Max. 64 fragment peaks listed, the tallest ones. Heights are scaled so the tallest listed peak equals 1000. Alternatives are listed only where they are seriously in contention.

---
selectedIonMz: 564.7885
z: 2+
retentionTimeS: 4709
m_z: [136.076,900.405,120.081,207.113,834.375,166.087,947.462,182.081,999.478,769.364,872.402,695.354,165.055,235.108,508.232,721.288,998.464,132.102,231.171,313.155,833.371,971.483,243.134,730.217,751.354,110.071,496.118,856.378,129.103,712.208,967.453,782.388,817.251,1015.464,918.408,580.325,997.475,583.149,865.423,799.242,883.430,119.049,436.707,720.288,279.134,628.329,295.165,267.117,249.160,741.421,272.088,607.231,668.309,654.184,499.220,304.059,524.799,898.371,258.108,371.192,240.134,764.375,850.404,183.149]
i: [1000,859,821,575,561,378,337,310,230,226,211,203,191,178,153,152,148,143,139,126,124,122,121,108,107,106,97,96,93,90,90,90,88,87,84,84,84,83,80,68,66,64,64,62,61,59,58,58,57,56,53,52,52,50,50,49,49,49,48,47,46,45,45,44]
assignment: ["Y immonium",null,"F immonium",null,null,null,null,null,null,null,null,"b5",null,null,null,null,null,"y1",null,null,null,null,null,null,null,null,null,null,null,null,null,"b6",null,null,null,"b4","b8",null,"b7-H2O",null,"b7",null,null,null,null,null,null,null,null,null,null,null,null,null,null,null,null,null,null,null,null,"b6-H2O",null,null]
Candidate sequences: {"RYFIDSTNL": "99%"}
Modifications: none
Monoisotopic mass: 1127.5611 Da
Mass error: +1.2 ppm
Share of listed intensity explained: 26%
Cleavages seen: 5 of 8
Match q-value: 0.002
From protein: Zinc finger protein 593 (ZNF593, O00488)
Location: 68-76
Neutral mass: 1127.562 Da

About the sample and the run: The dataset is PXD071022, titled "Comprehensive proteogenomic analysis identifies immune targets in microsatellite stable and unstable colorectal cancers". The material is from Homo sapiens. The sample: material: primary tumor tissue (large intestine); clinical group: colorectal adenocarcinoma; extract: HLA class I peptides (W6/32 immunoprecipitation). The experiment did not involve protease digestion of the sample. Instrument for these spectra: Orbitrap Ascend.